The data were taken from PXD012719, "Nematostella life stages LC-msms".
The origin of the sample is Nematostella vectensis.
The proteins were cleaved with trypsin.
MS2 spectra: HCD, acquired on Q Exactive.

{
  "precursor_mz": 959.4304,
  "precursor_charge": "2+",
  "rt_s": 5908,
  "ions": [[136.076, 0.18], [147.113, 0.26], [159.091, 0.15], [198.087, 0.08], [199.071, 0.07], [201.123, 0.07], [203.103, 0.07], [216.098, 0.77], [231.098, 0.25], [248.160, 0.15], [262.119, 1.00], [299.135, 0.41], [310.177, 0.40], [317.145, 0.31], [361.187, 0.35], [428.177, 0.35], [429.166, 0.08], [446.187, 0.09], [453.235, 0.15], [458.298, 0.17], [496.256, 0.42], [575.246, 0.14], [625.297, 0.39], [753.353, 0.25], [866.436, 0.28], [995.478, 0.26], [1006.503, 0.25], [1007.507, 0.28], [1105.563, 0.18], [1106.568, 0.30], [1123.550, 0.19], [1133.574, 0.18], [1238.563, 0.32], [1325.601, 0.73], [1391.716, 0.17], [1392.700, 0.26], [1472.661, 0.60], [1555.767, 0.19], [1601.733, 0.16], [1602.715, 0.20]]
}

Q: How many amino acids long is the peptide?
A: Residue count: 15.

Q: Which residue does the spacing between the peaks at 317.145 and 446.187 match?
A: Between the peaks lies a gap of 129.042, matching glutamate (E), for which the residue mass is 129.043.

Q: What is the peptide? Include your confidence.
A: {"TNTEFSDQELQEWYK": "99%"}

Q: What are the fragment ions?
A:
mz,ion
136.076,immonium Y
147.113,y1
159.091,immonium W
198.087,b2-H2O
199.071,b2-NH3
203.103,internal-TE-CO
216.098,b2
231.098,internal-TE
299.135,b3-H2O
310.177,y2
317.145,b3
428.177,b4-H2O
429.166,b4-NH3
446.187,b4
496.256,y3
575.246,b5-H2O
625.297,y4
753.353,y5
866.436,y6
995.478,y7
1123.550,y8
1238.563,y9
1325.601,y10
1472.661,y11
1601.733,y12

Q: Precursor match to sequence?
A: The calculated value is m/z 959.4287, and the resulting error is +1.8 ppm.

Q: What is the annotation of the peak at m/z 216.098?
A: Identity of m/z 216.098: b2 - the first 2 residues (TN), charge 1+.

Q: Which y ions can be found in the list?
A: y1, y2, y3, y4, y5, y6, y7, y8, y9, y10, y11 and y12.

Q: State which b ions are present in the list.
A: b2, b3 and b4.